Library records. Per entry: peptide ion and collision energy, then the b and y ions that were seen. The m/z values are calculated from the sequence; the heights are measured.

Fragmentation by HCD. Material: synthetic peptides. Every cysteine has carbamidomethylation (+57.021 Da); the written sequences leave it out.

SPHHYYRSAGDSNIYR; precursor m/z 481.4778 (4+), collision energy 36
```
	175.119 370 = y1
	185.092 60 = b2
	322.151 110 = b3
	338.182 999 = y2
	424.523 40 = b11³⁺
	451.266 310 = y3
	459.210 40 = b4
	529.243 50 = b14³⁺
	534.587 30 = y13³⁺
	565.309 90 = y4
	622.273 20 = b5
	636.281 170 = b11²⁺
	652.341 40 = y5
	679.797 30 = b12²⁺
	732.847 80 = y12²⁺
	736.819 20 = b13²⁺
	793.361 100 = b14²⁺
	801.376 80 = y13²⁺
```

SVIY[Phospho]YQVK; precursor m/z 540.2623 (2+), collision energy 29
```
	147.113 50 = y1
	187.108 290 = b2
	246.181 40 = y2
	300.192 40 = b3
	374.240 30 = y3
	447.212 649 = y6²⁺
	496.746 40 = y7²⁺
	537.303 180 = y4
	543.221 20 = b4
	780.333 519 = y5
	893.417 999 = y6
```

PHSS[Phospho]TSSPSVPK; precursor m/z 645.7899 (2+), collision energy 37
```
	147.113 250 = y1
	235.119 669 = b2
	244.166 999 = y2
	322.151 50 = b3
	343.234 30 = y3
	527.319 80 = y5
	597.264 40 = y11²⁺
```

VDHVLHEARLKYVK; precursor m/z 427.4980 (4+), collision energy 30
```
	147.113 300 = y1
	215.103 130 = b2
	246.181 100 = y2
	351.190 70 = b6²⁺
	352.162 390 = b3
	381.893 90 = y9³⁺
	409.245 60 = y3
	419.587 20 = y10³⁺
	433.582 20 = b11³⁺
	439.285 300 = y7²⁺
	451.230 100 = b4
	452.610 30 = y11³⁺
	487.937 90 = b12³⁺
	498.296 719 = y12³⁺
	503.806 300 = y8²⁺
	520.960 70 = b13³⁺
	536.639 999 = y13³⁺
	564.314 80 = b5
	572.335 410 = y9²⁺
	628.877 500 = y10²⁺
	649.870 50 = b11²⁺
	678.411 400 = y11²⁺
	701.373 20 = b6
	731.402 150 = b12²⁺
	877.562 20 = y7
	1006.604 30 = y8
	1143.663 20 = y9
```

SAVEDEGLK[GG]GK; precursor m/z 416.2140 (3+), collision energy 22
```
	147.113 60 = y1
	159.076 549 = b2
	204.134 320 = y2
	223.640 30 = y3²⁺
	258.145 160 = b3
	280.182 110 = y4²⁺
	308.692 80 = y5²⁺
	387.187 80 = b4
	430.727 70 = y7²⁺
	446.272 719 = y3
	495.249 230 = y8²⁺
	502.214 110 = b5
	544.783 999 = y9²⁺
	559.356 170 = y4
	580.301 100 = y10²⁺
	616.378 390 = y5
	688.278 140 = b7
	745.420 100 = y6
	801.362 30 = b8
	860.447 450 = y7
	989.490 150 = y8
```

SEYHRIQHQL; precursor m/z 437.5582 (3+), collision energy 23
```
	132.102 40 = y1
	217.082 230 = b2
	260.160 50 = y2
	337.156 20 = b5²⁺
	380.145 10 = b3
	397.219 30 = y3
	397.735 60 = y6²⁺
	466.265 250 = y7²⁺
	525.278 20 = y4
	526.257 340 = b8²⁺
	547.796 999 = y8²⁺
	590.286 190 = b9²⁺
	612.318 110 = y9²⁺
	673.305 10 = b5
	794.463 10 = y6
	914.448 50 = b7
	1051.507 10 = b8
```

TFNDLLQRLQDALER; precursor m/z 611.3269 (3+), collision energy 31
```
	175.119 40 = y1
	249.123 170 = b2
	363.166 20 = b3
	478.193 40 = b4
	488.283 110 = y4
	500.780 70 = y8²⁺
	564.810 150 = y9²⁺
	603.310 40 = y5
	621.352 270 = y10²⁺
	677.894 200 = y11²⁺
	731.368 30 = y6
	735.407 240 = y12²⁺
	792.429 999 = y13²⁺
	844.452 20 = y7
	865.963 50 = y14²⁺
```